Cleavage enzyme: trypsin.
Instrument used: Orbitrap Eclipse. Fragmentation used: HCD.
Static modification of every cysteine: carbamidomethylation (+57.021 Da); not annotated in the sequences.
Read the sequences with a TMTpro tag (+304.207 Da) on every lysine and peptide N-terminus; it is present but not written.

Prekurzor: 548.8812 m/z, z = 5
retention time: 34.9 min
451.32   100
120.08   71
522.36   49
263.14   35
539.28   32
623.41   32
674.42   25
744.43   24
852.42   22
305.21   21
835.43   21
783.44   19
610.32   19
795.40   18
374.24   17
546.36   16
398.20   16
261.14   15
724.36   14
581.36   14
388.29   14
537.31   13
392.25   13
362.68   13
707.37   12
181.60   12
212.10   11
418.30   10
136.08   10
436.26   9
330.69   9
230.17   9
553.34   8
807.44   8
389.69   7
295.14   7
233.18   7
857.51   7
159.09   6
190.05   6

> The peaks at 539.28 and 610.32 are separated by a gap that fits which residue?
The observed gap, 71.04, agrees with the residue mass of alanine (A), 71.04.

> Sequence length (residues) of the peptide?
Residues: 20.

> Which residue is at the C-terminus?
Lysine (K)

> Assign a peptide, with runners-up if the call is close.
SM(ox)ANAGPNTNGSQFFICTAK
ID confidence: secure, 99%

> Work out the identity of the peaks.
120.08 -> F immonium; 212.10 -> internal PN; 295.14 -> internal FF; 305.21 -> whole tag; 392.25 -> b1; 451.32 -> y1; 522.36 -> y2; 539.28 -> b2; 610.32 -> b3; 623.41 -> y3; 724.36 -> b4; 783.44 -> y4; 795.40 -> b5; 852.42 -> b6

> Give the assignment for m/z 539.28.
The peak at m/z 539.28 is the ion b2, which here means the first 2 residues (SM), charge 1+.

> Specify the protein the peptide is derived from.
Peptidyl-prolyl cis-trans isomerase A (Ppia, P17742), residues 99 to 118.

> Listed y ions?
y1, y2, y3 and y4.